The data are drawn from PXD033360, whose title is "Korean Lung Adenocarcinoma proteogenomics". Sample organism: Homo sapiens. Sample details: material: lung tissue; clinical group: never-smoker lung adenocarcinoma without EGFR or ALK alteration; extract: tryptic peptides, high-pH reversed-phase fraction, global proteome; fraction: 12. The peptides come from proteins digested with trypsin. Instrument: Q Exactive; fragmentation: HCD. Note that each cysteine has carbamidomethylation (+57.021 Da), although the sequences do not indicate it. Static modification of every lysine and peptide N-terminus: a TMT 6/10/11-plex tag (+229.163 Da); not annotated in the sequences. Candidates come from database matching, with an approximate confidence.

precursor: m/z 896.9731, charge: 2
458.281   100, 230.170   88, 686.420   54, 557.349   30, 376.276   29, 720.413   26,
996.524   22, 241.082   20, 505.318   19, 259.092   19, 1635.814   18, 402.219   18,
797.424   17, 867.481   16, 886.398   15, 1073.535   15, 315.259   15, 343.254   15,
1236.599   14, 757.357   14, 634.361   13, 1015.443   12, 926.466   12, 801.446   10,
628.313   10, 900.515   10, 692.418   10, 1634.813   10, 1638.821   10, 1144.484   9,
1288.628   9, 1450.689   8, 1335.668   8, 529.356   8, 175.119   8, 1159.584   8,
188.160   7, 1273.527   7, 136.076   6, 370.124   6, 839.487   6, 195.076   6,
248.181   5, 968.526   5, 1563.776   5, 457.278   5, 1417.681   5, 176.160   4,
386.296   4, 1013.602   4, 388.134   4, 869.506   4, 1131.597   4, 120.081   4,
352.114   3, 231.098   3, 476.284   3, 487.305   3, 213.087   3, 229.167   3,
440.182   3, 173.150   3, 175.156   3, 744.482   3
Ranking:
- LDVYFEYEEK (99%)
Chemical formula: C79[13C]8H127N13[15N]2O25; Calculated monoisotopic mass: 1791.9337 Da; Share of listed intensity explained: 67%; Cleavages seen: 9 of 9; Protein: Sec1 family domain-containing protein 1 (SCFD1, Q8WVM8); Protein's organism: Homo sapiens; Measured neutral mass: 1791.932 Da
Assigned peaks: 458.281 [b2], 230.170 [cleaved tag], 557.349 [b3], 376.276 [y1], 720.413 [b4], 996.524 [b6], 241.082 [internal-EE-H2O], 505.318 [y2], 259.092 [internal-EE], 797.424 [y4], 867.481 [b5], 1073.535 [y6], 315.259 [a1], 343.254 [b1], 1236.599 [y7], 634.361 [y3], 926.466 [y5], 692.418 [a4], 1288.628 [b8], 1450.689 [y9], 1335.668 [y8], 529.356 [a3], 1159.584 [b7], 136.076 [imm Y], 839.487 [a5], 968.526 [a6], 1417.681 [b9], 1131.597 [a7], 120.081 [imm F], 231.098 [internal-EE-CO], 487.305 [y2-H2O], 440.182 [internal-YFE]